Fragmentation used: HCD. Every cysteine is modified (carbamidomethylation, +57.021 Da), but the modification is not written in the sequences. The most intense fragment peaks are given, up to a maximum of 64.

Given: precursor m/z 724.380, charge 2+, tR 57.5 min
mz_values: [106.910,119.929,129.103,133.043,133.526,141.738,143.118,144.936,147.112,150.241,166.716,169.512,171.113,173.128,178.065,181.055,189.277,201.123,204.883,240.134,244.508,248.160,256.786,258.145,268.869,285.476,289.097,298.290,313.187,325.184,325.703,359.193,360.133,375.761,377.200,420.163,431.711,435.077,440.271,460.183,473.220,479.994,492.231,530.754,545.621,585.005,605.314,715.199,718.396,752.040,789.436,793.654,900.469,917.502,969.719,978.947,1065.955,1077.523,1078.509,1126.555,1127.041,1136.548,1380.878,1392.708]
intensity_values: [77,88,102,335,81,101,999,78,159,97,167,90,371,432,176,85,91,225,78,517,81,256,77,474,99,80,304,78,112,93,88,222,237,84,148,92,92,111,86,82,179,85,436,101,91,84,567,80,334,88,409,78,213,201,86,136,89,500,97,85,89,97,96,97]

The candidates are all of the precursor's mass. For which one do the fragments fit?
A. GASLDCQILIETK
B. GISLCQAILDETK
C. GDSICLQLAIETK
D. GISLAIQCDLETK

Answer: B, GISLCQAILDETK.

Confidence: confident, 99%
Fragment assignments:
* 129.103 = y1-H2O+
* 133.043 = imm. C(cam)
* 143.118 = a2+
* 147.112 = y1+
* 171.113 = b2+
* 173.128 = IS-CO internal
* 201.123 = IS internal
* 240.134 = b3-H2O+
* 248.160 = y2+
* 258.145 = b3+
* 289.097 = CQ internal
* 313.187 = QAI internal
* 359.193 = y3-H2O+
* 360.133 = CQA internal
* 377.200 = y3+
* 473.220 = LCQA internal
* 492.231 = y4+
* 530.754 = y9-NH3++
* 605.314 = y5+
* 718.396 = y6+
* 789.436 = y7+
* 900.469 = y8-NH3+
* 917.502 = y8+
* 1077.523 = y9+